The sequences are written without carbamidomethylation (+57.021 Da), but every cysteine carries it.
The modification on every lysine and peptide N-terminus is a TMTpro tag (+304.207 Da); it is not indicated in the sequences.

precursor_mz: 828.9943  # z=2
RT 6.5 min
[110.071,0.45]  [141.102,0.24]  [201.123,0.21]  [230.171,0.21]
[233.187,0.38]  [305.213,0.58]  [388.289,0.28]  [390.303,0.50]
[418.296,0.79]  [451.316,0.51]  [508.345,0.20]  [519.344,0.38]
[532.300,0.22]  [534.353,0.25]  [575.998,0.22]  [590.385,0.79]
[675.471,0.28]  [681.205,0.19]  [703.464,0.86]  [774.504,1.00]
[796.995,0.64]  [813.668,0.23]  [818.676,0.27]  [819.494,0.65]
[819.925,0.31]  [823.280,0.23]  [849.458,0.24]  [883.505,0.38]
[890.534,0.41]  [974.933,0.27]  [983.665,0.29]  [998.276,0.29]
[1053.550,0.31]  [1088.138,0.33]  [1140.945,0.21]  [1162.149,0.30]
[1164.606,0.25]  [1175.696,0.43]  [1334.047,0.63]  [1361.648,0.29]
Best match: ITALAPSTM[+15.9949]K
Confidence: fairly confident
Also possible: ITALAP[+15.9949]STMK, doubtful
Positional isomers that this scan does not fully resolve.
PTMs: oxidation on M9
Precursor mass error: -2.2 ppm
Order not shown by the fragments: P6-M9
Peak assignments, assuming the first: 305.213 = whole tag, 390.303 = a1, 418.296 = b1, 451.316 = y1, 519.344 = b2, 534.353 = y2-64, 590.385 = b3, 675.471 = a4, 703.464 = b4, 774.504 = b5, 796.995 = precursor-64^2+, 1175.696 = y9-64

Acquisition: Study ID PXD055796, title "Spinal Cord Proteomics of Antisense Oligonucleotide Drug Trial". Sample: Homo sapiens. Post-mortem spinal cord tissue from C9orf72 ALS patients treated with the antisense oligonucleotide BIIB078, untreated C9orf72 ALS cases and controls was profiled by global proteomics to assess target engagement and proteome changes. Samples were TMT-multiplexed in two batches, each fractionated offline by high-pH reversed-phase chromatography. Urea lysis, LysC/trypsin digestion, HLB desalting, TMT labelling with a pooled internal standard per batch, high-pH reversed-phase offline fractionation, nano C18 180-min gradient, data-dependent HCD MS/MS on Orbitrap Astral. Recorded for this sample: run type: fraction series; material: spinal cord tissue; extract: high-pH reversed-phase peptide fraction; fraction: 28. Proteins were digested with trypsin. Instrument = Orbitrap Astral; fragmentation = HCD.